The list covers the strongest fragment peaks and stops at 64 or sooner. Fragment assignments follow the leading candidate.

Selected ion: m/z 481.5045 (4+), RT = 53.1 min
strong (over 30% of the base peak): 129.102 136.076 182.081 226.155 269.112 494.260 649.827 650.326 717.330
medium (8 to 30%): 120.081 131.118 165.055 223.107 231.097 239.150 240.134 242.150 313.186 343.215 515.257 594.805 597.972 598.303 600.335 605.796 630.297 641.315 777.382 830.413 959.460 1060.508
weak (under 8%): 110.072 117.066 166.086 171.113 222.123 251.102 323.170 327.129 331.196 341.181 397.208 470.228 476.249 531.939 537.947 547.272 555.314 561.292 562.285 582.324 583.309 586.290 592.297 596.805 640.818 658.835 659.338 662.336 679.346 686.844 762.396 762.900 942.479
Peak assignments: Imm-F = 120.081 | Imm-Y = 136.076 | y(1) = 182.081 | b(2) = 242.150 | y(2)-H2O = 251.102 | y(2) = 269.112 | internal PKS = 313.186 | internal PND = 327.129 | internal DPK = 341.181 | y(3) = 397.208 | y(4)-H2O = 476.249 | y(4) = 494.260 | y(14)(3+) = 561.292 | b(5)-H2O = 582.324 | b(5)-NH3 = 583.309 | b(5) = 600.335 | y(10)(2+) = 605.796 | y(11)(2+) = 662.336 | y(13)(2+) = 777.382 | y(8)-NH3 = 959.460
Peptide: IQKTEISFRPNDPKSY, probability 99%
Modified residues: none
Elemental formula: C86H135N23O27
Monoisotopic mass: 1921.9898 Da
Error: -0.5 ppm
Backbone bonds with an ion: 8 of 15
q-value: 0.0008
Organism: Homo sapiens
Observed mass: 1921.989 Da

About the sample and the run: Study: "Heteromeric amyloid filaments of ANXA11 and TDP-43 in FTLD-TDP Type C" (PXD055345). The sample is from Homo sapiens. The sample: material: prefrontal cortex, sarkosyl-insoluble filament extract; clinical group: FTLD-TDP type C; extract: sarkosyl-insoluble, chymotrypsin digest; fraction: 4. Digest: chymotrypsin. Data were collected with HCD fragmentation on Q Exactive Plus.